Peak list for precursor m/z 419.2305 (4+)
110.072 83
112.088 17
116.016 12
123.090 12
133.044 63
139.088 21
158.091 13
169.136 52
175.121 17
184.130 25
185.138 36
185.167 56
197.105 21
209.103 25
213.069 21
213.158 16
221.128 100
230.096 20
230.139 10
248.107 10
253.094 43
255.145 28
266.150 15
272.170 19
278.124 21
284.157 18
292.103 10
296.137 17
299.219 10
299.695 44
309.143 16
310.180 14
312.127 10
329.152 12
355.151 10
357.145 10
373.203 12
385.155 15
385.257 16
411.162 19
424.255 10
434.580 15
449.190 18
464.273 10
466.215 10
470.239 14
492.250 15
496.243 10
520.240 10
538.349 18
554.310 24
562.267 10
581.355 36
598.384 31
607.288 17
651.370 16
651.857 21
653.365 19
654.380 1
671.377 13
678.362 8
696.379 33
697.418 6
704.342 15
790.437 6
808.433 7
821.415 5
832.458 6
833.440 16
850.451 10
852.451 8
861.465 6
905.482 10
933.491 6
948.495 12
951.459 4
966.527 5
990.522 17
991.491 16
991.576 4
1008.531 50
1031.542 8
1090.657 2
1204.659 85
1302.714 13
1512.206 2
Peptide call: LVC[Carbamidomethyl]PPVSAHDGRLPR (prob. 0.90)
Error: +5.8 ppm
Explained intensity: 55%
Order not shown by the fragments: L1-V2, S7-A8, H9-D10, G11-R12
Interpreted peaks:
immonium H 110.072
immonium R-NH3 112.088
immonium C(cam) 133.044
y1-NH3 158.091
y1 175.121
a2 185.167
AH internal 209.103
b2 213.158
HD internal 253.094
y2-NH3 255.145
y2 272.170
SAH-H2O internal 278.124
y7^3 284.157
SAH internal 296.137
y5^2 299.695
y3 385.257
SAHD internal 411.162
y12^3 434.580
HDGR internal 466.215
b4 470.239
y10^2 554.310
y5-NH3 581.355
y5 598.384
PVSAHD internal 607.288
y12^2 651.370
y6-NH3 696.379
y7-H2O 832.458
y7-NH3 833.440
y7 850.451
y9-H2O 990.522
y9-NH3 991.491
y9 1008.531
y11 1204.659

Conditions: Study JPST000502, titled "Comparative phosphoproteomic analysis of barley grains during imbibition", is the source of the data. The sample: organism: Hordeum vulgare; strain: Golden Promise; material: embryo; extract: phosphopeptide enrichment (HAMMOC, titania). Proteolysis: trypsin. Instrument used: TripleTOF 5600.